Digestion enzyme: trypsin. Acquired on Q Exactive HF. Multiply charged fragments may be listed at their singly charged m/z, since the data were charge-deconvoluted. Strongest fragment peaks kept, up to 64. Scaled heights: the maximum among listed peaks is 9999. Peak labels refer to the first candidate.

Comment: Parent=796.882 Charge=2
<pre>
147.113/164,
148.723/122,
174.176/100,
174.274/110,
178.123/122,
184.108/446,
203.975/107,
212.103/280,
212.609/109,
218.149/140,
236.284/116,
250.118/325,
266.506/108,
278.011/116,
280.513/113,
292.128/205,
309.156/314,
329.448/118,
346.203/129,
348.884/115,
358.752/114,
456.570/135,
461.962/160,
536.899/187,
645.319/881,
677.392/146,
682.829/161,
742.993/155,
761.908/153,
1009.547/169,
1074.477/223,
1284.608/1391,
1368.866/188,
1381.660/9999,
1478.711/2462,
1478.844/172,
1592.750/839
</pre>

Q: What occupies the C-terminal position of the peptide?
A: Lysine, i.e. K.

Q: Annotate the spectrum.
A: 147.113 [y1 +K], 218.149 [y2 +A], 645.319 [y6], 1074.477 [y10], 1284.608 [y12 +PL], 1381.660 [y13 +P], 1478.711 [y14 +P], 212.103 [b2 +NP], 309.156 [b3 +P], 292.128 [b3-NH3], 184.108 [a2], 1592.750 [p]

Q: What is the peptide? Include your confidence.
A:
1) NPPPLDANEPDNTAK	firm, 99%

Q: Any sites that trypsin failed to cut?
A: No, none.

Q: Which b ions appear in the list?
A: b2 and b3.